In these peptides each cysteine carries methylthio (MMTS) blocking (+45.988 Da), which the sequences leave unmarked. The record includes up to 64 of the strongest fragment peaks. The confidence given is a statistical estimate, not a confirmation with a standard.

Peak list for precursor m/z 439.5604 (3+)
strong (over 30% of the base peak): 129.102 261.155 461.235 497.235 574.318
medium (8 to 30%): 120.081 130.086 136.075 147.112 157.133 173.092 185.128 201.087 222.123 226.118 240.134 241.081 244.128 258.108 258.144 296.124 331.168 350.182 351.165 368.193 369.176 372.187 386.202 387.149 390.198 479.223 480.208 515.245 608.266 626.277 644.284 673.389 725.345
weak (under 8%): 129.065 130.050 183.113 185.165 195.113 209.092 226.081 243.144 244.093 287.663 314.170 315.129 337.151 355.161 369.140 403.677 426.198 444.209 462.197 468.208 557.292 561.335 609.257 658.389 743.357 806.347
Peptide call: EKQEEVLAENK (0.99)
Modifications: none
Share of listed intensity explained: 75%
Backbone bonds with an ion: 9 of 10
Taxon: Marchantia polymorpha
Ion assignments: 129.102 [y1-H2O]; 130.086 [y1-NH3]; 147.112 [y1]; 157.133 [internal-LA-CO]; 173.092 [internal-AE-CO]; 185.128 [internal-LA]; 201.087 [internal-AE]; 226.081 [internal-EN-H2O]; 240.134 [b2-H2O]; 243.144 [y2-H2O]; 244.093 [internal-EN]; 244.128 [y2-NH3]; 258.108 [internal-QE]; 258.144 [b2]; 261.155 [y2]; 287.663 [y5++]; 314.170 [internal-LAE]; 315.129 [internal-AEN]; 368.193 [b3-H2O]; 369.140 [internal-QEE-H2O]; 369.176 [b3-NH3]; 372.187 [y3-H2O]; 386.202 [b3]; 387.149 [internal-QEE]; 390.198 [y3]; 444.209 [y4-NH3]; 461.235 [y4]; 497.235 [b4-H2O]; 515.245 [b4]; 557.292 [y5-NH3]; 574.318 [y5]; 626.277 [b5-H2O]; 644.284 [b5]; 673.389 [y6]; 725.345 [b6-H2O]; 743.357 [b6]

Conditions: This sample is of Marchantia polymorpha origin. Proteolytic enzyme: trypsin. Precursors were fragmented using HCD; instrument: Orbitrap Exploris 480.